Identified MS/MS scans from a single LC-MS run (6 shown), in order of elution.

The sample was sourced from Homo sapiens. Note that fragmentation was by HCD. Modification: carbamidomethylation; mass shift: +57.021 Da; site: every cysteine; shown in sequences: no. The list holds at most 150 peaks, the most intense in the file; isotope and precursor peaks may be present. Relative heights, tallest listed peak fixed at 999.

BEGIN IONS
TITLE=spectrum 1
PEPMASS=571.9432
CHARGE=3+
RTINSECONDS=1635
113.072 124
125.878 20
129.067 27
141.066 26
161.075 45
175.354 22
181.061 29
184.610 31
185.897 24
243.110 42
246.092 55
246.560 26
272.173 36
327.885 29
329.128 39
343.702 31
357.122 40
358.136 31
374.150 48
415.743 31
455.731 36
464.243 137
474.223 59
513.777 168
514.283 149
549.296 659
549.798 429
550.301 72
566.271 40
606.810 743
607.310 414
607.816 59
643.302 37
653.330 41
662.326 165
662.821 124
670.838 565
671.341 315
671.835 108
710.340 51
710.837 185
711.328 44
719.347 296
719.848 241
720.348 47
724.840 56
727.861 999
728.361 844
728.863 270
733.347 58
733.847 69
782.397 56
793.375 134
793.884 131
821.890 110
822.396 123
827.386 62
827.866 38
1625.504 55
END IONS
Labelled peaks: 272.173 (y2) | 464.243 (y7²⁺) | 513.777 (y8²⁺) | 549.296 (y9²⁺) | 606.810 (y10²⁺) | 670.838 (y11²⁺) | 727.861 (y12²⁺) | 793.375 (y13²⁺) | 821.890 (y14²⁺) | 129.067 (b2) | 374.150 (b4) | 782.397 (y6-NH3) | 455.731 (y7-NH3²⁺) | 662.326 (y11-NH3²⁺) | 719.347 (y12-NH3²⁺) | 357.122 (b4-NH3) | 566.271 (precursor-NH3³⁺) | 243.110 (int. NQ) | 246.092 (int. MN) | 358.136 (int. NQD) | 514.283 (y8²⁺+i) | 549.798 (y9²⁺+i) | 550.301 (y9²⁺+2i) | 607.310 (y10²⁺+i) | 607.816 (y10²⁺+2i) | 662.821 (y11-NH3²⁺+i) | 671.341 (y11²⁺+i) | 719.848 (y12-NH3²⁺+i) | 720.348 (y12-NH3²⁺+2i) | 728.361 (y12²⁺+i) | 728.863 (y12²⁺+2i) | 793.884 (y13²⁺+i) | 822.396 (y14²⁺+i)
Assignment: AGMNQDAVQNERQPR [99%]

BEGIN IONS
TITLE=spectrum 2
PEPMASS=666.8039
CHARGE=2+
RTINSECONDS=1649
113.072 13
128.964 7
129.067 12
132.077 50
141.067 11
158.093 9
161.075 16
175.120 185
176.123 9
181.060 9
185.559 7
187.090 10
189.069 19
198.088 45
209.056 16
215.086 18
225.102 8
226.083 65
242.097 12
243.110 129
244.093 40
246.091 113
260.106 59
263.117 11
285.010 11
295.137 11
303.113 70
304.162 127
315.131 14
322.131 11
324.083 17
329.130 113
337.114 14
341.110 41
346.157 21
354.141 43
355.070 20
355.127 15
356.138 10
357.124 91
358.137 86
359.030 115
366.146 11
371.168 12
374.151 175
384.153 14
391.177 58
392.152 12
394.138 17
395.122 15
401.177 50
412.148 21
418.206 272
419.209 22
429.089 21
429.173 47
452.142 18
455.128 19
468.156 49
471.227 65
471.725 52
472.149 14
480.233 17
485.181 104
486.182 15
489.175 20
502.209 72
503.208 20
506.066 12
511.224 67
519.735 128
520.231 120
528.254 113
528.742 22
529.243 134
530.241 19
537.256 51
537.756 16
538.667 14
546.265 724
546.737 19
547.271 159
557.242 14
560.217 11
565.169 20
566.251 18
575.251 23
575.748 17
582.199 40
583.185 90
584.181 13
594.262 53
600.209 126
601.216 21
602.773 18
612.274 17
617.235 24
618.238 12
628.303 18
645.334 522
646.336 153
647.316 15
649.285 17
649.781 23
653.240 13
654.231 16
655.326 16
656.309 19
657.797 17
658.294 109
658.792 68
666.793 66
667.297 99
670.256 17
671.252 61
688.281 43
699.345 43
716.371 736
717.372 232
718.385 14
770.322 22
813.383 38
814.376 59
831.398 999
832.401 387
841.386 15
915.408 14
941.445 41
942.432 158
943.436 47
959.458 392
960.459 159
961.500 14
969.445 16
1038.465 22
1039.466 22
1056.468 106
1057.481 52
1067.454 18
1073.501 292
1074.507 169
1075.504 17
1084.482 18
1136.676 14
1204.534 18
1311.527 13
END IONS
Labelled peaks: 175.120 (y1) | 304.162 (y2) | 418.206 (y3) | 546.265 (y4) | 645.334 (y5) | 716.371 (y6) | 831.398 (y7) | 959.458 (y8) | 480.233 (y8²⁺) | 1073.501 (y9) | 537.256 (y9²⁺) | 1204.534 (y10) | 602.773 (y10²⁺) | 129.067 (b2) | 260.106 (b3) | 374.151 (b4) | 502.209 (b5) | 617.235 (b6) | 688.281 (b7) | 915.408 (b9) | 158.093 (y1-NH3) | 401.177 (y3-NH3) | 528.254 (y4-H2O) | 529.243 (y4-NH3) | 628.303 (y5-NH3) | 699.345 (y6-NH3) | 813.383 (y7-H2O) | 814.376 (y7-NH3) | 941.445 (y8-H2O) | 942.432 (y8-NH3) | 471.227 (y8-H2O²⁺) | 1056.468 (y9-NH3) | 528.742 (y9-NH3²⁺) | 594.262 (y10-NH3²⁺) | 242.097 (b3-H2O) | 356.138 (b4-H2O) | 357.124 (b4-NH3) | 485.181 (b5-NH3) | 600.209 (b6-NH3) | 671.252 (b7-NH3) | 770.322 (b8-NH3) | 346.157 (a4) | 657.797 (precursor-H2O²⁺) | 658.294 (precursor-NH3²⁺) | 161.075 (int. GM-CO) | 189.069 (int. GM) | 243.110 (int. NQ) | 244.093 (int. QD) | 246.091 (int. MN) | 303.113 (int. GMN) | 315.131 (int. QDA) | 358.137 (int. NQD) | 429.173 (int. NQDA) | 489.175 (int. MNQD) | 176.123 (y1+i) | 419.209 (y3+i) | 471.725 (y8-H2O²⁺+i) | 486.182 (b5-NH3+i) | 503.208 (b5+i) | 537.756 (y9²⁺+i) | 547.271 (y4+i) | 601.216 (b6-NH3+i) | 618.238 (b6+i) | 646.336 (y5+i) | 658.792 (precursor-NH3²⁺+i) | 717.372 (y6+i) | 832.401 (y7+i) | 943.436 (y8-NH3+i) | 960.459 (y8+i) | 1074.507 (y9+i) | 1075.504 (y9+2i)
Assignment: AGMNQDAVQNER [99%]

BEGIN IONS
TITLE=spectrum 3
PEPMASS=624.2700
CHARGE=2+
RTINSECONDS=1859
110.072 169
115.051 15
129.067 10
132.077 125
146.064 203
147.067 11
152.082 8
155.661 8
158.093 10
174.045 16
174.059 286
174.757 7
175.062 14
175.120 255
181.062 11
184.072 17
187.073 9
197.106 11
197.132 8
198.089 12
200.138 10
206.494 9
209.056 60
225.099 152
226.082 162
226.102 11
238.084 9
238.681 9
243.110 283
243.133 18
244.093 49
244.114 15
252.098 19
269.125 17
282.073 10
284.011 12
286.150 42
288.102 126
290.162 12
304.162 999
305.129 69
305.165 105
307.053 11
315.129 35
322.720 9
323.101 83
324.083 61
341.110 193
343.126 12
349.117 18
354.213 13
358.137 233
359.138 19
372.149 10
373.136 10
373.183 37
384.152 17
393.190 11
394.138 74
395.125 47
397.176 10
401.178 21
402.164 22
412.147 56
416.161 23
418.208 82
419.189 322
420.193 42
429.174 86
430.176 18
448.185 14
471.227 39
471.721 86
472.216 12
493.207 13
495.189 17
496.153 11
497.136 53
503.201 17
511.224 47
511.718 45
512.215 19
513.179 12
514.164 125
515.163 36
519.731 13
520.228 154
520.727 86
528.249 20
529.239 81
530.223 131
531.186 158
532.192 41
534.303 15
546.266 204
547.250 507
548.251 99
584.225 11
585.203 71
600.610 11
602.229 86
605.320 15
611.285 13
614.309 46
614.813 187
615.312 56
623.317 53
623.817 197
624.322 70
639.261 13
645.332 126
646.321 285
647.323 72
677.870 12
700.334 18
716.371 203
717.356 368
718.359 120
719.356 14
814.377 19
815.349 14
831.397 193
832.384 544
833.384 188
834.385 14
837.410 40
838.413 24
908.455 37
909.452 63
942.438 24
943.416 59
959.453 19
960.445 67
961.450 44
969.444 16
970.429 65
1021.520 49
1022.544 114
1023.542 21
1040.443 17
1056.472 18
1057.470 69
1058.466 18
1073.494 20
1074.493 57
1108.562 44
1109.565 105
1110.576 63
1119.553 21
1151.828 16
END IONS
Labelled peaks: 175.120 (y1) | 304.162 (y2) | 418.208 (y3) | 546.266 (y4) | 645.332 (y5) | 716.371 (y6) | 831.397 (y7) | 959.453 (y8) | 1073.494 (y9) | 158.093 (y1-NH3) | 286.150 (y2-H2O) | 401.178 (y3-NH3) | 528.249 (y4-H2O) | 529.239 (y4-NH3) | 814.377 (y7-NH3) | 942.438 (y8-NH3) | 471.227 (y8-H2O²⁺) | 471.721 (y8-NH3²⁺) | 1056.472 (y9-NH3) | 315.129 (int. QDA) | 358.137 (int. NQD) | 429.174 (int. NQDA) | 305.165 (y2+i) | 359.138 (int. NQD+i) | 430.176 (int. NQDA+i)
Assignment: [+43.0058]-MNQDAVQNER [90%]

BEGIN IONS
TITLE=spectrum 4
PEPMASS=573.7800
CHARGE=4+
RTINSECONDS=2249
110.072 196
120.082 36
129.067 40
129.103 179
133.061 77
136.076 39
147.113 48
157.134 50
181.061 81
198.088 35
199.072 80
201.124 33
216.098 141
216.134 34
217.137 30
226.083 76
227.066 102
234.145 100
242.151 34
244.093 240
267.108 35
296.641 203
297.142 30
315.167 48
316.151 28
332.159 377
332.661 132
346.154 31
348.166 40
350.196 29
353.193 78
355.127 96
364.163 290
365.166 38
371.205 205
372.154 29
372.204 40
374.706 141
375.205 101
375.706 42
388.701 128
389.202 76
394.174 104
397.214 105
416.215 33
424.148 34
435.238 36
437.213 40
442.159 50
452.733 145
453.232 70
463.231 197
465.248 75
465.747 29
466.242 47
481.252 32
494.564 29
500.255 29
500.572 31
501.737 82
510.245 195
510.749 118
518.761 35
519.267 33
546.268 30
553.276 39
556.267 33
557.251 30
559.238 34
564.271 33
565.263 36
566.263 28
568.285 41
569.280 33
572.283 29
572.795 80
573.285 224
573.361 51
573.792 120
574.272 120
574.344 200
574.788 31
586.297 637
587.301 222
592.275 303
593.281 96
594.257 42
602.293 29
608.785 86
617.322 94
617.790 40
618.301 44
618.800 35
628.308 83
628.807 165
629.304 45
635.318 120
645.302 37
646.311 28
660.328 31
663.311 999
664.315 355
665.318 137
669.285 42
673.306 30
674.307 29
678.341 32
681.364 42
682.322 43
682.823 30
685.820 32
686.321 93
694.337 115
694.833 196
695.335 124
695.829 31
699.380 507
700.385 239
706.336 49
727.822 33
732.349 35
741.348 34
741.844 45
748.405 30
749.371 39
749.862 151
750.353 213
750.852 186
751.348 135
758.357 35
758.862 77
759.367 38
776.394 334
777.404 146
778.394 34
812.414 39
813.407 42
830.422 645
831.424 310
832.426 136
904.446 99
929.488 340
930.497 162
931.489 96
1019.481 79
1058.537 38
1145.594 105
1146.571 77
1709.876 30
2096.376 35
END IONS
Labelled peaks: 147.113 (y1) | 234.145 (y2) | 371.205 (y3) | 586.297 (y5) | 699.380 (y6) | 350.196 (y6²⁺) | 830.422 (y7) | 929.488 (y8) | 465.248 (y8²⁺) | 1058.537 (y9) | 694.833 (y12²⁺) | 758.862 (y13²⁺) | 732.349 (y19³⁺) | 364.163 (b3) | 463.231 (b4) | 592.275 (b5) | 296.641 (b5²⁺) | 663.311 (b6) | 332.159 (b6²⁺) | 776.394 (b7) | 388.701 (b7²⁺) | 452.733 (b8²⁺) | 1019.481 (b9) | 510.245 (b9²⁺) | 617.790 (b11²⁺) | 129.103 (y1-H2O) | 216.134 (y2-H2O) | 353.193 (y3-H2O) | 481.252 (y4-H2O) | 568.285 (y5-H2O) | 681.364 (y6-H2O) | 812.414 (y7-H2O) | 628.308 (y11-H2O²⁺) | 628.807 (y11-NH3²⁺) | 685.820 (y12-H2O²⁺) | 686.321 (y12-NH3²⁺) | 750.353 (y13-NH3²⁺) | 346.154 (b3-H2O) | 645.302 (b6-H2O) | 501.737 (b9-NH3²⁺) | 565.263 (b10-H2O²⁺) | 608.785 (b11-H2O²⁺) | 673.306 (b12-H2O²⁺) | 435.238 (a4) | 635.318 (a6) | 748.405 (a7) | 569.280 (precursor-H2O⁴⁺) | 198.088 (int. QS-H2O) | 201.124 (int. LS) | 216.098 (int. QS) | 242.151 (int. LQ) | 244.093 (int. QD) | 267.108 (int. EH) | 316.151 (int. SQ[+0.9840]V) | 372.154 (int. QDQ) | 437.213 (int. HVEA) | 466.242 (int. LSQH) | 110.072 (H immonium) | 297.142 (b5²⁺+i) | 332.661 (b6²⁺+i) | 365.166 (b3+i) | 389.202 (b7²⁺+i) | 453.232 (b8²⁺+i) | 465.747 (y8²⁺+i) | 510.749 (b9²⁺+i) | 587.301 (y5+i) | 593.281 (b5+i) | 629.304 (y11-NH3²⁺+i) | 646.311 (b6-H2O+i) | 664.315 (b6+i) | 665.318 (b6+2i) | 695.335 (y12²⁺+i) | 700.385 (y6+i) | 750.852 (y13-NH3²⁺+i) | 751.348 (y13-NH3²⁺+2i) | 759.367 (y13²⁺+i) | 777.404 (b7+i) | 831.424 (y7+i) | 832.426 (y7+2i) | 930.497 (y8+i)
Assignment: PEHVEALQDQSQ[+0.9840]VMLSQHSK [98%]

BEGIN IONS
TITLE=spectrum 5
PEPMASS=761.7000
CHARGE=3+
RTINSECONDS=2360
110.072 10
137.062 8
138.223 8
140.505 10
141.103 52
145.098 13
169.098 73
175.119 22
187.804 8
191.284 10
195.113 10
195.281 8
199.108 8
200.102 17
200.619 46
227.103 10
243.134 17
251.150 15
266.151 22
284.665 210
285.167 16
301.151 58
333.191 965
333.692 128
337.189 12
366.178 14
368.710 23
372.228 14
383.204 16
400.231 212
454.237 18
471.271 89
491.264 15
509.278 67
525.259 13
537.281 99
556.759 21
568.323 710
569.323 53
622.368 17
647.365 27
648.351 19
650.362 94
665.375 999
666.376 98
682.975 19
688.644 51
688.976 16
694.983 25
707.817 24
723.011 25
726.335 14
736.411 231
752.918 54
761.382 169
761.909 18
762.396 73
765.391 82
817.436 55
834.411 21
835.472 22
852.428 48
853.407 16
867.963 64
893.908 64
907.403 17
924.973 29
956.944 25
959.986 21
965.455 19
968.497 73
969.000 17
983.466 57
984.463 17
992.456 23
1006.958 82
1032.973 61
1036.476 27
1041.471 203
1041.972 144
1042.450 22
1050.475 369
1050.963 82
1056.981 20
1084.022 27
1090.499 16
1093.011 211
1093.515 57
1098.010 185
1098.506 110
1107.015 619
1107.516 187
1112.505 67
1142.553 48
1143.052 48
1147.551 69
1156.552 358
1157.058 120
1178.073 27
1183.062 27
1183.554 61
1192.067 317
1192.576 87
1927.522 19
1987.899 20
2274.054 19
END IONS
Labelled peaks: 175.119 (y1) | 400.231 (y4) | 200.619 (y4²⁺) | 471.271 (y5) | 568.323 (y6) | 284.665 (y6²⁺) | 665.375 (y7) | 333.191 (y7²⁺) | 736.411 (y8) | 368.710 (y8²⁺) | 752.918 (y15²⁺) | 817.436 (y16²⁺) | 867.963 (y17²⁺) | 968.497 (y19²⁺) | 285.167 (y3-H2O) | 383.204 (y4-NH3) | 454.237 (y5-NH3) | 648.351 (y7-NH3) | 959.986 (y19-NH3²⁺) | 141.103 (int. AP-CO) | 169.098 (int. AP) | 195.113 (int. PP) | 199.108 (int. PE-CO) | 227.103 (int. PE) | 266.151 (int. APP) | 337.189 (int. APPA) | 491.264 (int. PPAPAG) | 333.692 (y7²⁺+i) | 569.323 (y6+i) | 666.376 (y7+i) | 969.000 (y19²⁺+i)
Assignment: SMESNTESRPESLVAPPAPAGR [90%]

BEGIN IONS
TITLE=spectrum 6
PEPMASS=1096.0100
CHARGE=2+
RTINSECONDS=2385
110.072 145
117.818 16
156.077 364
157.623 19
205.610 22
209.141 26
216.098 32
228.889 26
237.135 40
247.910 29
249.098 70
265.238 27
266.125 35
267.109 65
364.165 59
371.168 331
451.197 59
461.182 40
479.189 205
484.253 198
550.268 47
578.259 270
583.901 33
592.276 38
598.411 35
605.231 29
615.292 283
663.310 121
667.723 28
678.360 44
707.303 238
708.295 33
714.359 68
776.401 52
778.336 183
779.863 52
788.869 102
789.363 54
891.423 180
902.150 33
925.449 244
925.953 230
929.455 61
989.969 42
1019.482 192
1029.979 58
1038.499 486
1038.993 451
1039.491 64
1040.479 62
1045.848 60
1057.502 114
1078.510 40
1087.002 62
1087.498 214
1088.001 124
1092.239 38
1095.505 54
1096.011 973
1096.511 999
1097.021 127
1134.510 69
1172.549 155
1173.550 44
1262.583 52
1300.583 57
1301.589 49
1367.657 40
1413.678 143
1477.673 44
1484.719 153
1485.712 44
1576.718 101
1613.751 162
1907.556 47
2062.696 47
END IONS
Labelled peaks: 156.077 (y1) | 371.168 (y3) | 484.253 (y4) | 615.292 (y5) | 714.359 (y6) | 929.455 (y8) | 1057.502 (y9) | 1172.549 (y10) | 1300.583 (y11) | 1413.678 (y12) | 1484.719 (y13) | 1613.751 (y14) | 925.449 (y16²⁺) | 989.969 (y17²⁺) | 1038.499 (y18²⁺) | 479.189 (b4) | 578.259 (b5) | 707.303 (b6) | 778.336 (b7) | 891.423 (b8) | 1019.482 (b9) | 1134.510 (b10) | 1262.583 (b11) | 1477.673 (b13) | 1576.718 (b14) | 788.869 (b14²⁺) | 266.125 (y2-H2O) | 267.109 (y2-NH3) | 1040.479 (y9-NH3) | 1029.979 (y18-NH3²⁺) | 461.182 (b4-H2O) | 779.863 (b14-H2O²⁺) | 451.197 (a4) | 1087.002 (precursor-H2O²⁺) | 1087.498 (precursor-NH3²⁺) | 1096.011 (precursor²⁺) | 209.141 (int. HV-CO) | 216.098 (int. QS) | 237.135 (int. HV) | 364.165 (int. PEH) | 592.276 (int. PEHVE) | 663.310 (int. PEHVEA) | 110.072 (H immonium) | 925.953 (y16²⁺+i) | 1038.993 (y18²⁺+i) | 1039.491 (y18²⁺+2i) | 1088.001 (precursor-NH3²⁺+i) | 1096.511 (precursor²⁺+i) | 1097.021 (precursor²⁺+2i) | 1173.550 (y10+i) | 1301.589 (y11+i) | 1485.712 (y13+i)
Assignment: DPEHVEALQDQSQVMLSQH [99%]